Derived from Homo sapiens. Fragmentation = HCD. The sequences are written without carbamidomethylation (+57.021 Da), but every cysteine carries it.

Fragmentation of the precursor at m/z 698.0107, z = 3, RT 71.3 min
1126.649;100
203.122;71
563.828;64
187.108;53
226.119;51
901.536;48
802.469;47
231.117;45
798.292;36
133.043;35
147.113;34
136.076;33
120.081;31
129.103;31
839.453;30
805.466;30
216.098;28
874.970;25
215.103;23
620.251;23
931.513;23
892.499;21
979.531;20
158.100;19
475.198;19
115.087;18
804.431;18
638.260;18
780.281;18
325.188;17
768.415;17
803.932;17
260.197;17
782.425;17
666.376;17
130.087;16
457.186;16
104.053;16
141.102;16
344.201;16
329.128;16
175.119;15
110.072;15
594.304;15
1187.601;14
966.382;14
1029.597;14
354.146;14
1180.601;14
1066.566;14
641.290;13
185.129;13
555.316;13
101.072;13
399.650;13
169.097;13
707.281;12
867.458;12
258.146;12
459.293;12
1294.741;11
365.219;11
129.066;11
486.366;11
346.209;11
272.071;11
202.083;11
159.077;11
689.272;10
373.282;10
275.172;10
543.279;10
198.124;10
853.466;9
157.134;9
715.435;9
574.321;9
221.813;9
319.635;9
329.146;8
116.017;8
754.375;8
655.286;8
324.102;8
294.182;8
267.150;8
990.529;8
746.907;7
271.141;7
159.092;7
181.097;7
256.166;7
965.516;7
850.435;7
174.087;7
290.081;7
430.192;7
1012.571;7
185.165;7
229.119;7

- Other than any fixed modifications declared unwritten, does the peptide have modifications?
  The answer is no.

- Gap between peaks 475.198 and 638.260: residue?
  Gap of 163.062 observed, consistent with residue mass 163.063 for tyrosine (Y).

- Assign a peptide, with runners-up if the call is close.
  - TGGMGAYCPAPQVSNDLLLK: 99%

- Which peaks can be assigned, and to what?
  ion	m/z
Imm-Q	101.072
Imm-M	104.053
y1-H2O	129.103
y1-NH3	130.087
Imm-C(cam)	133.043
Imm-Y	136.076
y1	147.113
b2	159.077
b3	216.098
y2	260.197
PQV internal	325.188
b4-H2O	329.128
y3	373.282
SNDL internal	430.192
b6-H2O	457.186
b6	475.198
y4	486.366
y10-NH3 2+	555.316
y10 2+	563.828
b7-H2O	620.251
b7	638.260
PQVSND internal	641.290
y6	715.435
b8-H2O	780.281
b8	798.292
y7	802.469
y8	901.536
b10	966.382
y9-NH3	1012.571
y9	1029.597
y10	1126.649
y12	1294.741

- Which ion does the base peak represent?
  You are looking at y10 at m/z 1126.649, which corresponds to the last 10 residues (PQVSNDLLLK), charge 1+.

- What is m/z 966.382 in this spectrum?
  At m/z 966.382: b10, corresponding to the first 10 residues (TGGMGAYCPA), charge 1+.